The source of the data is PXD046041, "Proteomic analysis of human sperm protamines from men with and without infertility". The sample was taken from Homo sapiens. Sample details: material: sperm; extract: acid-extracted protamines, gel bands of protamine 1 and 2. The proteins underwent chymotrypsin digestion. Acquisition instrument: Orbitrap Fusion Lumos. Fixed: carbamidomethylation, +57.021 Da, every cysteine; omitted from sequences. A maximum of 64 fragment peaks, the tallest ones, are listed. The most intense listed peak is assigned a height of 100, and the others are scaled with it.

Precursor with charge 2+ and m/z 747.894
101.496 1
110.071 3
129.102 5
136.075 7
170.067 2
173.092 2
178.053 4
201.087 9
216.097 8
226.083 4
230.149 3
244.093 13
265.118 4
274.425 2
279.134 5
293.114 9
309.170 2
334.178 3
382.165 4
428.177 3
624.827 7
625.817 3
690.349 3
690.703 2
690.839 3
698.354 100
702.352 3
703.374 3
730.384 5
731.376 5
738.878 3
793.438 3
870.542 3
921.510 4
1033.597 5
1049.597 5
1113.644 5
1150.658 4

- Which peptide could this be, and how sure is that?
  NETTKQKLGIYEA
Confidence: 99%

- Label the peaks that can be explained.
  m/z 136.075: immonium Y
m/z 201.087: y(2)-H2O
m/z 216.097: a(2)
m/z 226.083: b(2)-H2O
m/z 244.093: b(2)
m/z 334.178: internal GIY
m/z 382.165: y(3)
m/z 428.177: b(4)-H2O
m/z 702.352: b(6)
m/z 703.374: b(12)^2
m/z 738.878: parent-H2O^2
m/z 793.438: y(7)
m/z 921.510: y(8)
m/z 1049.597: y(9)
m/z 1113.644: b(10)
m/z 1150.658: y(10)